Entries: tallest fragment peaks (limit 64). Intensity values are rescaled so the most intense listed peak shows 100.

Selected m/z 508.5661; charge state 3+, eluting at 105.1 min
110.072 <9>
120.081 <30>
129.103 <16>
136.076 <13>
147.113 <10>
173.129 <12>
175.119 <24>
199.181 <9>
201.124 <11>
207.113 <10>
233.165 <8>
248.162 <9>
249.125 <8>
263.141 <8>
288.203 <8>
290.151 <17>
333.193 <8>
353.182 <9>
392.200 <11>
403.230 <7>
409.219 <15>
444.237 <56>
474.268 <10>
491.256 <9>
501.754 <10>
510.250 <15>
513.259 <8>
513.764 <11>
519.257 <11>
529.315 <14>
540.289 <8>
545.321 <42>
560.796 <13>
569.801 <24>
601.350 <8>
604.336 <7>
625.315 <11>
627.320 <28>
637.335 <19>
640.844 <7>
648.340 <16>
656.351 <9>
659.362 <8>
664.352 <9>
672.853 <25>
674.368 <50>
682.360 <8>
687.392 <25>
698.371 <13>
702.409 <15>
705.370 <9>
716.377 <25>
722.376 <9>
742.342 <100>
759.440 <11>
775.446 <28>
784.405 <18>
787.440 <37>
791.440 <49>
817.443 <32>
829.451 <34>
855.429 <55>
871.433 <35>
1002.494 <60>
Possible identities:
  DGDSFFIDSHIDR | 0.99
Elemental formula: C66H94N18O24
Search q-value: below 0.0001
Protein match: Signal peptidase complex subunit 2 (BN1205_026355, A0A0F7UXE8)
Residues: 148-160
Species: Toxoplasma gondii
Identified fragments:
| m/z | ion |
|---|---|
| 110.072 | imm H |
| 120.081 | imm F |
| 175.119 | y1 |
| 290.151 | y2 |
| 403.230 | y3 |
| 501.754 | y8 2+ |
| 540.289 | y4 |
| 627.320 | y5 |
| 742.342 | y6 |
| 855.429 | y7 |
| 1002.494 | y8 |

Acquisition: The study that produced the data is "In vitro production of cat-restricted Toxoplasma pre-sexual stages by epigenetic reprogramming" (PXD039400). Organisms in this study: Homo sapiens and Toxoplasma gondii RH. Sample details: strain: RH AP2XII-1 mAID / AP2XI-2 mAID; material: infected human foreskin fibroblast cells; genotype: AP2XII-1 and AP2XI-2 conditional double knockdown (auxin-inducible degron); treatment: indole-3-acetic acid (AP2 depletion); time: 48 h; medium: DMEM with 10% fetal bovine serum. Digestion: trypsin. The peptides were measured on Q Exactive HF.